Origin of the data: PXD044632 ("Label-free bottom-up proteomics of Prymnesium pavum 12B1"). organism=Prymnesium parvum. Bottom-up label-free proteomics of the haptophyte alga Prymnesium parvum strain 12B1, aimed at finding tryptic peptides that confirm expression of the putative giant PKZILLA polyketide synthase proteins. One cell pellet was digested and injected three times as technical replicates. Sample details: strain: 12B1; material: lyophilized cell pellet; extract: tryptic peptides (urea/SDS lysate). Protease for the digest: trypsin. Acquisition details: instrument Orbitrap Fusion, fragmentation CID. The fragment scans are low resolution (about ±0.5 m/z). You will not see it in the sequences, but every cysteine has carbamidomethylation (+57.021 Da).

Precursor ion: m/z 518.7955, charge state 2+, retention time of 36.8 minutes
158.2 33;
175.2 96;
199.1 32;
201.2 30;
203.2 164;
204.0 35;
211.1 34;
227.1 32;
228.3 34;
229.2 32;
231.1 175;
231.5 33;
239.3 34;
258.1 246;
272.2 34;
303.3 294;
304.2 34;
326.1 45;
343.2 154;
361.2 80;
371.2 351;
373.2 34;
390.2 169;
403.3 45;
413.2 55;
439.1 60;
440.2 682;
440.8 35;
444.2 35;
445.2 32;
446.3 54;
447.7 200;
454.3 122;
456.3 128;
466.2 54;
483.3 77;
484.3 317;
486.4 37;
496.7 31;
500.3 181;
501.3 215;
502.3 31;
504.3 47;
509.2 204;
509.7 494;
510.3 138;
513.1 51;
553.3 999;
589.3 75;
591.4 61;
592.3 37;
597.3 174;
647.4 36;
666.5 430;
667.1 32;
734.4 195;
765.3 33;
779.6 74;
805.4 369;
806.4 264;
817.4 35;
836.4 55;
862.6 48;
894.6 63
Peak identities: 158.2: y1-17 | 175.2: y1 | 258.1: b3 | 303.3: y2 | 371.2: b4 | 390.2: y6^2+ | 440.2: y3 | 447.7: y7^2+ | 456.3: a5 | 466.2: b5-18 | 483.3: y8^2+ | 484.3: b5 | 509.7: precursor-18^2+ | 553.3: y4 | 597.3: b6 | 666.5: y5 | 734.4: b7 | 779.6: y6 | 862.6: b8 | 894.6: y7
Shortlist:
* AADLILHQR, almost certain
Modifications: none
Monoisotopic mass: 1035.5825 Da
Precursor error: -5.9 ppm
Share of listed intensity explained: 60%
Order not shown by the fragments: none